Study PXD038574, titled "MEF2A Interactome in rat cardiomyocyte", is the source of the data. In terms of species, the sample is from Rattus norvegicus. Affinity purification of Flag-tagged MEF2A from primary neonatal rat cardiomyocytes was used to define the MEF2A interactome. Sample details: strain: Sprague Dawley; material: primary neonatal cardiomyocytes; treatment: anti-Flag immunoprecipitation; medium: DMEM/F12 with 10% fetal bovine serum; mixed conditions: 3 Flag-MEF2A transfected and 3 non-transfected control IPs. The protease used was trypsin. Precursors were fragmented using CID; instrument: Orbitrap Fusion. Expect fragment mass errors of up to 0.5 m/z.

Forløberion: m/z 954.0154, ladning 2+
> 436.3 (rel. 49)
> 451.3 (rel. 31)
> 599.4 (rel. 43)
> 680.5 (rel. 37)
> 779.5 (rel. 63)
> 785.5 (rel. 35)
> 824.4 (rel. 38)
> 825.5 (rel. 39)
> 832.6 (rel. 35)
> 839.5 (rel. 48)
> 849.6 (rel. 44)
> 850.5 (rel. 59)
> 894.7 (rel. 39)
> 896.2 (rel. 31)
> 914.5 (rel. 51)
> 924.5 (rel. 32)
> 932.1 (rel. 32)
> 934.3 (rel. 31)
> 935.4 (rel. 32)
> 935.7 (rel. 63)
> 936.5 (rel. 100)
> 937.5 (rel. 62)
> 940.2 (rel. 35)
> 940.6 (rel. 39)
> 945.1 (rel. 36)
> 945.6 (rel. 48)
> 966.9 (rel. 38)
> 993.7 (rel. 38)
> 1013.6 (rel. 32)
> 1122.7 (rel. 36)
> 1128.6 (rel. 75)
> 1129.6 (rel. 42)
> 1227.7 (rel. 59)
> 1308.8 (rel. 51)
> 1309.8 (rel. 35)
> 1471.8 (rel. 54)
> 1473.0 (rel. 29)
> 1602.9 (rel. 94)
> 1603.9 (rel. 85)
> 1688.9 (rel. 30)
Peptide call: [iTRAQ8plex]-MYWEVDVTQK[iTRAQ8plex] - 99%
Modifications: an iTRAQ 8-plex tag on the N-terminus and an iTRAQ 8-plex tag on K10
Molecular formula: C73[13C]14H135N19[15N]2O24S
Mass error: +2.2 ppm
Explained intensity: 45%
Backbone bonds with an ion: 8 of 9
Protein's organism: Rattus norvegicus
Annotated peaks:
> 436.3 (rel. 49) (b1)
> 451.3 (rel. 31) (y1)
> 599.4 (rel. 43) (b2)
> 680.5 (rel. 37) (y3)
> 779.5 (rel. 63) (y4)
> 785.5 (rel. 35) (b3)
> 824.4 (rel. 38) (?)
> 825.5 (rel. 39) (?)
> 832.6 (rel. 35) (?)
> 839.5 (rel. 48) (?)
> 849.6 (rel. 44) (?)
> 850.5 (rel. 59) (?)
> 894.7 (rel. 39) (y5)
> 896.2 (rel. 31) (?)
> 914.5 (rel. 51) (b4)
> 924.5 (rel. 32) (?)
> 932.1 (rel. 32) (?)
> 934.3 (rel. 31) (?)
> 935.4 (rel. 32) (?)
> 935.7 (rel. 63) (?)
> 936.5 (rel. 100) (?)
> 937.5 (rel. 62) (?)
> 940.2 (rel. 35) (?)
> 940.6 (rel. 39) (?)
> 945.1 (rel. 36) (precursor-18^2)
> 945.6 (rel. 48) (?)
> 966.9 (rel. 38) (?)
> 993.7 (rel. 38) (y6)
> 1013.6 (rel. 32) (b5)
> 1122.7 (rel. 36) (y7)
> 1128.6 (rel. 75) (b6)
> 1129.6 (rel. 42) (b6 M+1)
> 1227.7 (rel. 59) (b7)
> 1308.8 (rel. 51) (y8)
> 1309.8 (rel. 35) (y8 M+1)
> 1471.8 (rel. 54) (y9)
> 1473.0 (rel. 29) (y9 M+1)
> 1602.9 (rel. 94) (?)
> 1603.9 (rel. 85) (?)
> 1688.9 (rel. 30) (?)